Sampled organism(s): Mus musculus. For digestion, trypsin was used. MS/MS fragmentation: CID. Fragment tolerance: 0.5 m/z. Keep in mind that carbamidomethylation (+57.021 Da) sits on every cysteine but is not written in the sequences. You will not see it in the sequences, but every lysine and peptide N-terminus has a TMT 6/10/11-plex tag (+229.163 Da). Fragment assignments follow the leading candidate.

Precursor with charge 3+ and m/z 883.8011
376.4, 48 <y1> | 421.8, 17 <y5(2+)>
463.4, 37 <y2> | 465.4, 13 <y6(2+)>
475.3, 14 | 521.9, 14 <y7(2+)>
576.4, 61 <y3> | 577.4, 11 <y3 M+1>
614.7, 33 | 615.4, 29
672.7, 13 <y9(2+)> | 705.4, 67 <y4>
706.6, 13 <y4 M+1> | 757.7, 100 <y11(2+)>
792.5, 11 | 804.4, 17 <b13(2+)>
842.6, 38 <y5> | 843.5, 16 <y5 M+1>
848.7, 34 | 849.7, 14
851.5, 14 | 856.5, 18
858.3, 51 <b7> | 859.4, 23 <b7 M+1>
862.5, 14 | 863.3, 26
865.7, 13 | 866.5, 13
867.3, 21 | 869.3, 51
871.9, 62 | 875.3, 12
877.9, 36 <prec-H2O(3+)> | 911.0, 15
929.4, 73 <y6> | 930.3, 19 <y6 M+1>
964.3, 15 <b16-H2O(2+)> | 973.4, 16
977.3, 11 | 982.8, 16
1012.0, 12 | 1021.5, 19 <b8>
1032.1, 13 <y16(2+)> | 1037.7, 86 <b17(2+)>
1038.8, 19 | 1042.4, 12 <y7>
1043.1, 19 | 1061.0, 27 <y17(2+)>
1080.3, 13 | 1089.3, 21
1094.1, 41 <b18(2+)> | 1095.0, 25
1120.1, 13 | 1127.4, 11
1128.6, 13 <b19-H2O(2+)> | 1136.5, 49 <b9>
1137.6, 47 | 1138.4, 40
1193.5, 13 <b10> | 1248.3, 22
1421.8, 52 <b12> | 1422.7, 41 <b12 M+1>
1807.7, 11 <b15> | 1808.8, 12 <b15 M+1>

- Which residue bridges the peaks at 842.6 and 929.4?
  Gap: 86.8 | Match: serine (S) | Residue mass: 87.0

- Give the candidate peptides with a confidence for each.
  ATQGTGLYDGLDWLSHELSK
ID confidence: 99%

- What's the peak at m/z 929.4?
  m/z 929.4 is assigned as y6, that is, the last 6 residues (SHELSK), charge 1+.

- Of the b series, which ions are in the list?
  b7, b8, b9, b10, b12, b13, b15, b17 and b18.